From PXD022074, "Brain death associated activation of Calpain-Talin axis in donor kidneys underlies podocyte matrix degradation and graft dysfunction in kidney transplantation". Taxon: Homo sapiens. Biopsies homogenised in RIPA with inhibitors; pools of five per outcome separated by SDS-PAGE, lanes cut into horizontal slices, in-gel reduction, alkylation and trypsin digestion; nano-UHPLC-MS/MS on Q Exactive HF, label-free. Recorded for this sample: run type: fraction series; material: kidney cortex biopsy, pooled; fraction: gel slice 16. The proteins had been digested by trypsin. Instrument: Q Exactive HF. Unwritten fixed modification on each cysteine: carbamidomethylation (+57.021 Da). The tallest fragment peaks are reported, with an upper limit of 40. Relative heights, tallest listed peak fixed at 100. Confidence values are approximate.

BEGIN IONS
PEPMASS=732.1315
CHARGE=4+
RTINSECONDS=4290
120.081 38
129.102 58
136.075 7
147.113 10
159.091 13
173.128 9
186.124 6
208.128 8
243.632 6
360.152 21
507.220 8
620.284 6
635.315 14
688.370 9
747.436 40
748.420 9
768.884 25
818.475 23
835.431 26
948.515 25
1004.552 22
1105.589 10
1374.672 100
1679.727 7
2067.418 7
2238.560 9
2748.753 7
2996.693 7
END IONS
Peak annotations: 120.081 (F immonium); 129.102 (y1-H2O); 147.113 (y1); 159.091 (W immonium); 173.128 (a2); 360.152 (int. PFD); 507.220 (int. PFDF); 688.370 (b6); 747.436 (y6); 768.884 (y14 2+); 818.475 (y7); 835.431 (b7); 948.515 (b8); 1004.552 (y8); 1105.589 (y9)
Candidates:
1) SLKPFDFILDNVGGSTETWAPDFLKK | 90%
Chemical formula: C137H205N31O40
Calculated monoisotopic mass: 2924.4960 Da
Intensity explained: 64%
Backbone bonds with an ion: 9 of 25
Source protein: NAD(P)H oxidoreductase RTN4IP1, mitochondrial (RTN4IP1, Q8WWV3)
Species: Homo sapiens
Precursor neutral mass: 2924.497 Da
Order not fixed by the main ion series: S1-D6, L9-V12, G13-E17, P21-K25